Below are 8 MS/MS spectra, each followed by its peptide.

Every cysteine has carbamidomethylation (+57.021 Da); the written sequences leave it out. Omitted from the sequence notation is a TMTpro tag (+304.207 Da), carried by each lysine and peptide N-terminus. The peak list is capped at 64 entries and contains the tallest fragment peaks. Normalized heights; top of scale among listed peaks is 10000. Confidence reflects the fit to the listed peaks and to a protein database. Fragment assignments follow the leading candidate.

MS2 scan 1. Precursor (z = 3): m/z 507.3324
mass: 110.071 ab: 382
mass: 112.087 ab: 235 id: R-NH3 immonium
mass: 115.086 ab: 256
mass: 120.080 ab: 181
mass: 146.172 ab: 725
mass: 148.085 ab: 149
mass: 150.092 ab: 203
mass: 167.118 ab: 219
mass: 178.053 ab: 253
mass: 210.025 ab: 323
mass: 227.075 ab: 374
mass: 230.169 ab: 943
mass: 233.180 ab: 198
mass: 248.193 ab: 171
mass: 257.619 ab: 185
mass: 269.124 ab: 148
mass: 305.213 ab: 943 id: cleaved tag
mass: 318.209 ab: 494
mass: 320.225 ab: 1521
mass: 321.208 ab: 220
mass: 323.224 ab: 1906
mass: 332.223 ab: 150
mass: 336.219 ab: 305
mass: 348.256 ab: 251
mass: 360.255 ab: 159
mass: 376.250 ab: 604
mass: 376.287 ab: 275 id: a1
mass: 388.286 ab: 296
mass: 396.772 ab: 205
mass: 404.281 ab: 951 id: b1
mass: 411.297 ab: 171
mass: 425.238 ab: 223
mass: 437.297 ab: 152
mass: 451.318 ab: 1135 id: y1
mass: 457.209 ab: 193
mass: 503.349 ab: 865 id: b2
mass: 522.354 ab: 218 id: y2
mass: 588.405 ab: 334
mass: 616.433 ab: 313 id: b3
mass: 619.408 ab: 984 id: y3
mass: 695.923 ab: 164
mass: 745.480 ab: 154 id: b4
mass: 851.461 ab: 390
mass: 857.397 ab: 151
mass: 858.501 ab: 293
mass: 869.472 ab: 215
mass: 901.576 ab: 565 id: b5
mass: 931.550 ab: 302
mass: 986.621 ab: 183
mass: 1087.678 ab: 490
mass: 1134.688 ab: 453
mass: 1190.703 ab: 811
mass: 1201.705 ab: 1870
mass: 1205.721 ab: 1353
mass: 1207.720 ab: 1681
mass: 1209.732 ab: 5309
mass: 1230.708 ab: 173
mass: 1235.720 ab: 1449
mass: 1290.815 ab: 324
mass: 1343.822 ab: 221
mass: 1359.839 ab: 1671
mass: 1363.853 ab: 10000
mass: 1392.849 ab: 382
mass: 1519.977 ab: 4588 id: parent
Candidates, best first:
#1 VVIERPAK (confidence 0.90)
Measured neutral mass: 1518.975 Da

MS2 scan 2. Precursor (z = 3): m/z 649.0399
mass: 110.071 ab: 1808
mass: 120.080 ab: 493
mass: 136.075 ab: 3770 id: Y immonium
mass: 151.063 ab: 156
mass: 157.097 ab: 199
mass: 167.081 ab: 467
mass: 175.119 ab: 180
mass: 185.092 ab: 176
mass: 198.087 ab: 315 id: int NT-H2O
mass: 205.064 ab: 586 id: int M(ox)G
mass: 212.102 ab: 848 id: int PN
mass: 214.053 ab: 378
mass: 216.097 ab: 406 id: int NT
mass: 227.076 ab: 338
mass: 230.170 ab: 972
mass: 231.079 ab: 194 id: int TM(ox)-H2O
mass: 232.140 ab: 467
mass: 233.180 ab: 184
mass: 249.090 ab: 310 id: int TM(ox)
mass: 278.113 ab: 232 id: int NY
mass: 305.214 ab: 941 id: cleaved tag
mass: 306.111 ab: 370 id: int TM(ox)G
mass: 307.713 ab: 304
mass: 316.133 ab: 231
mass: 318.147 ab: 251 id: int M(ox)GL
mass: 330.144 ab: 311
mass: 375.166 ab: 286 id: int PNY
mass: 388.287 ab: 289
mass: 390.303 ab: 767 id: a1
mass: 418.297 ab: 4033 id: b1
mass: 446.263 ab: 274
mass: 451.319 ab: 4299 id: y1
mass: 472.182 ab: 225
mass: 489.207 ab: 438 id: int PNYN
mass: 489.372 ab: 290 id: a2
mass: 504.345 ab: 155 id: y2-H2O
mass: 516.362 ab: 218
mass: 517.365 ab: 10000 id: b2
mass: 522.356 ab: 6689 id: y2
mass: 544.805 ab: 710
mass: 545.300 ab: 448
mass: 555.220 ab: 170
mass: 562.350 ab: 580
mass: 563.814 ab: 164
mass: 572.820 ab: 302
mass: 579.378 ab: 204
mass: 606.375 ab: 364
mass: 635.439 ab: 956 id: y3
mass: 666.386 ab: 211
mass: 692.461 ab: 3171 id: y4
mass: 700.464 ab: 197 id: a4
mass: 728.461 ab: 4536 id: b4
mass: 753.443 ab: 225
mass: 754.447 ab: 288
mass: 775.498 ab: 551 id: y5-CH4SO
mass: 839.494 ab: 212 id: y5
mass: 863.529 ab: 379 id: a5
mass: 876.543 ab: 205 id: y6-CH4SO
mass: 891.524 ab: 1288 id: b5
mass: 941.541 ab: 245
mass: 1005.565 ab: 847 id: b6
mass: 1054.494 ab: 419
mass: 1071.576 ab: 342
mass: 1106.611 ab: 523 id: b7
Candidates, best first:
#1 IVPNYNTM(ox)GLAK (confidence 0.99)
Measured neutral mass: 1944.098 Da

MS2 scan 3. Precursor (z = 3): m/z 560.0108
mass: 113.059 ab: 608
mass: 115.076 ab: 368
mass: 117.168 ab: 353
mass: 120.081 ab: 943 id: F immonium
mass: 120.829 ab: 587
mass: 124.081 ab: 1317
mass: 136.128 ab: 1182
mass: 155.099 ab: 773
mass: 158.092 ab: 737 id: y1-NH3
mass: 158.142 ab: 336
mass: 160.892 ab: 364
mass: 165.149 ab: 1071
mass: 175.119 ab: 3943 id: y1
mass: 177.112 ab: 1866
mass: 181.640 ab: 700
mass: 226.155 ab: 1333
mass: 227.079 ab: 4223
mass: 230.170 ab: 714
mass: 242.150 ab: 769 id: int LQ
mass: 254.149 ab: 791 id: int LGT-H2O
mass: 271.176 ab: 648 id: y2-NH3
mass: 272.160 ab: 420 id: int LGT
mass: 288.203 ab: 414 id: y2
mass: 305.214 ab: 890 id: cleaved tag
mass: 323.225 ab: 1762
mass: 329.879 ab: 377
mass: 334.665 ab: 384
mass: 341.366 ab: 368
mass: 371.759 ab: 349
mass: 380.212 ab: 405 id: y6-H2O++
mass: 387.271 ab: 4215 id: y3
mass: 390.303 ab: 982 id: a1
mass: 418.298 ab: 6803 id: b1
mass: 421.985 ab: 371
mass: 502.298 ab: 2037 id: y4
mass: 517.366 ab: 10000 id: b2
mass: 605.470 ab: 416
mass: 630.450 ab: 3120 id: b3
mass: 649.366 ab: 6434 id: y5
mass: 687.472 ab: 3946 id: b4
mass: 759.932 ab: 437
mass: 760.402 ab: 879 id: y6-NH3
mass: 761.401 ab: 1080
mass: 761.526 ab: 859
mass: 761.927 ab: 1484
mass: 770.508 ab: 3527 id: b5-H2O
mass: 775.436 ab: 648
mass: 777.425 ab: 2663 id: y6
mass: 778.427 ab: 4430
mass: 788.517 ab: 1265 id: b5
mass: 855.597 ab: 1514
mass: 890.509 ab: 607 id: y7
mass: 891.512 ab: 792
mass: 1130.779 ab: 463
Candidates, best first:
#1 IVLGTLQFDVLR (confidence 0.99)
Measured neutral mass: 1677.011 Da

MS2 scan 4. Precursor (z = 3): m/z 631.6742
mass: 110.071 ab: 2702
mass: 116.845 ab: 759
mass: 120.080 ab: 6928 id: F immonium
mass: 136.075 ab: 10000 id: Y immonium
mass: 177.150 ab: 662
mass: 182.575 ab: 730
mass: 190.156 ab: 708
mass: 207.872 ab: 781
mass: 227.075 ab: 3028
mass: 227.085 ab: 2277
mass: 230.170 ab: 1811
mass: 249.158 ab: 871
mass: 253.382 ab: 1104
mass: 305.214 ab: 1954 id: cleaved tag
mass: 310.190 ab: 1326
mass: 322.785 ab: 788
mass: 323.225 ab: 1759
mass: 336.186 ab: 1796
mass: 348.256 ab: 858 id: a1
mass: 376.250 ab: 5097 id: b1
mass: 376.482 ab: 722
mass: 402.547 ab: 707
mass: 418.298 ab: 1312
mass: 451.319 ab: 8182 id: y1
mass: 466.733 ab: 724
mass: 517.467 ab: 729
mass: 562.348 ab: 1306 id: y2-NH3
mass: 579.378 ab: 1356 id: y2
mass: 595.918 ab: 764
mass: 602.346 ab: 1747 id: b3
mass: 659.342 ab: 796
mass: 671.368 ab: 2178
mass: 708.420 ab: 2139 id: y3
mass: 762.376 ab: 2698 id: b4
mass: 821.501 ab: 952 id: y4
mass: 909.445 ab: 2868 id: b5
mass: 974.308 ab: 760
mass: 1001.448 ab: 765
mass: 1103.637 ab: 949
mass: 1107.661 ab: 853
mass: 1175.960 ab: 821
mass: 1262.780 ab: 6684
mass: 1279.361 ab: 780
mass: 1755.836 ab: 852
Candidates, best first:
#1 APECFYIEQK (confidence 0.99)
Measured neutral mass: 1892.001 Da

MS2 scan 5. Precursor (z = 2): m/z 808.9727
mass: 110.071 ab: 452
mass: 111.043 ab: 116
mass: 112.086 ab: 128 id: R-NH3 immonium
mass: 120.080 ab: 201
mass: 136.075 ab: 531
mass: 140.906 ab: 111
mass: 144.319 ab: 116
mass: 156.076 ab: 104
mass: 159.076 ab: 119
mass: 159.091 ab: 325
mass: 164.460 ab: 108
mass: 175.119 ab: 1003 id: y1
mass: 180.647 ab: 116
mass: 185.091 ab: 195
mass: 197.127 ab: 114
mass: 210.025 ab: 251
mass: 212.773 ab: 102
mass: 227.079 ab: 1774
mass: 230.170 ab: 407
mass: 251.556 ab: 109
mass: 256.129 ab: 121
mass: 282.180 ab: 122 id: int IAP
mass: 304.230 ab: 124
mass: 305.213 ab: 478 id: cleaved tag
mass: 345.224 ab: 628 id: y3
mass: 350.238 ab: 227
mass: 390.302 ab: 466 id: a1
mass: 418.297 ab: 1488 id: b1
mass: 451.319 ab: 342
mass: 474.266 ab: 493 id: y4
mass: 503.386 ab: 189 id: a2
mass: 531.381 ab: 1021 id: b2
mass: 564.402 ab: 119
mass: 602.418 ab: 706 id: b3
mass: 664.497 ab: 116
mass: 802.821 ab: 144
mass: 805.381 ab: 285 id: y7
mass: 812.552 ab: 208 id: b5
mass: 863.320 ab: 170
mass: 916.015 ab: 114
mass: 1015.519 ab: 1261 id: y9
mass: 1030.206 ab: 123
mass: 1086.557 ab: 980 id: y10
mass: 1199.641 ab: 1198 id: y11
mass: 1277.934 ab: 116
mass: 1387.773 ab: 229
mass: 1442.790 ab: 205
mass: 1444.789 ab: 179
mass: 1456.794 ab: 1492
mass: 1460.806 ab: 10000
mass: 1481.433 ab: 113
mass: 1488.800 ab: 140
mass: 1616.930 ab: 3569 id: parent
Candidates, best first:
#1 LIAPIAMEEGLR (confidence 0.99)
Measured neutral mass: 1615.931 Da

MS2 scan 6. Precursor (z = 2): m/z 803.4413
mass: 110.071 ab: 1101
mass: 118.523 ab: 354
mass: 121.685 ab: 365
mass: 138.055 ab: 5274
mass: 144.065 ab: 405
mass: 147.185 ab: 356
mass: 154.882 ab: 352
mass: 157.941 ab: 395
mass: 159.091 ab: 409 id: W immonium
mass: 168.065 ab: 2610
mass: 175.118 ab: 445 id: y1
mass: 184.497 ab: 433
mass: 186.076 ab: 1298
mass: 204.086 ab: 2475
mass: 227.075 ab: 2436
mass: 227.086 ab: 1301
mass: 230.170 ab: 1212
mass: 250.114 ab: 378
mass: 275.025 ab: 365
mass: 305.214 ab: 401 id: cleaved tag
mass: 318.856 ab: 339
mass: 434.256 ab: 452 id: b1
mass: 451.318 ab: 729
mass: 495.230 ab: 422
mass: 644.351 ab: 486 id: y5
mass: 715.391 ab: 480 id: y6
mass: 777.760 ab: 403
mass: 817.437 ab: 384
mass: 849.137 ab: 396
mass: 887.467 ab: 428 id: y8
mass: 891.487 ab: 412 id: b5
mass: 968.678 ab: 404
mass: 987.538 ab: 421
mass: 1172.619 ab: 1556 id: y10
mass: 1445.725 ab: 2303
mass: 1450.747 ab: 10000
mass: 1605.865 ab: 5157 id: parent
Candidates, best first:
#1 EWVATAPFQPR (confidence 0.90)
Measured neutral mass: 1604.868 Da

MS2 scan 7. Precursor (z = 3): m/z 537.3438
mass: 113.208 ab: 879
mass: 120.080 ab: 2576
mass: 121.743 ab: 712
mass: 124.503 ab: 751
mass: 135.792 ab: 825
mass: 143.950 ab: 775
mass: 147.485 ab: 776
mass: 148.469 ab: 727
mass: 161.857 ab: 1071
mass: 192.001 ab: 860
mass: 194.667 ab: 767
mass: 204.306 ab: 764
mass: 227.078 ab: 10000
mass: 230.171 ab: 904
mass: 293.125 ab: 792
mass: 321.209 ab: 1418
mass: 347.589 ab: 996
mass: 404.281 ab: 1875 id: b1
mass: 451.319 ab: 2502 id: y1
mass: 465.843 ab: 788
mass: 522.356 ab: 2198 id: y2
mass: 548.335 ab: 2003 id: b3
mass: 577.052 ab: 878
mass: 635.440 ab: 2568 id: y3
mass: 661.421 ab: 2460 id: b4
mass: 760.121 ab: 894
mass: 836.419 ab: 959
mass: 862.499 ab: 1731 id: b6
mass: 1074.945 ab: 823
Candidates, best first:
#1 VSGLNSILAK (confidence 0.99)
Measured neutral mass: 1609.010 Da

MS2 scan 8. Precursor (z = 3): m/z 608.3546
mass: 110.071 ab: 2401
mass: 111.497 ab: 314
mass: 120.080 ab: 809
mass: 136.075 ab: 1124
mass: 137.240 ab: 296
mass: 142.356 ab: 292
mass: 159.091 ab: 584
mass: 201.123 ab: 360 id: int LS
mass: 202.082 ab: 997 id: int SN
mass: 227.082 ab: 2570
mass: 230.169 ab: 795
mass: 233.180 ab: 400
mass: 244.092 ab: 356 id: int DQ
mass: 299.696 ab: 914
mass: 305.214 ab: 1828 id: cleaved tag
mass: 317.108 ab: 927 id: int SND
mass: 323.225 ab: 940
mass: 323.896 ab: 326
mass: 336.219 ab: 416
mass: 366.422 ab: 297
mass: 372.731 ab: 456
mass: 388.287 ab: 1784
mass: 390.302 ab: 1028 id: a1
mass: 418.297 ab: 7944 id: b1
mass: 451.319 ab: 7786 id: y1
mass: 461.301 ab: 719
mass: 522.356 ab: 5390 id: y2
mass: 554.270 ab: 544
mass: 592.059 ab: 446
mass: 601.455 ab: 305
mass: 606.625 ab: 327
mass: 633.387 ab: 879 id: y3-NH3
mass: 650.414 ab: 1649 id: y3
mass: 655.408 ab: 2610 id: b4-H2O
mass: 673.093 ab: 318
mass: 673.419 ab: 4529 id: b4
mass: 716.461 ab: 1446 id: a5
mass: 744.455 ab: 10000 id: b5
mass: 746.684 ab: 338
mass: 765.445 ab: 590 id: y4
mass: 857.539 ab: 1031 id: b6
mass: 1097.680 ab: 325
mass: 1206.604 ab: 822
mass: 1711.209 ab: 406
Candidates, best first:
#1 LPTGALSNDQAK (confidence 0.99)
Measured neutral mass: 1822.042 Da

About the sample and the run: Proteins were cut into peptides with trypsin. The instrument used was Orbitrap Exploris 480. Where isotope peaks gave a fragment's charge, it was converted to its singly charged m/z.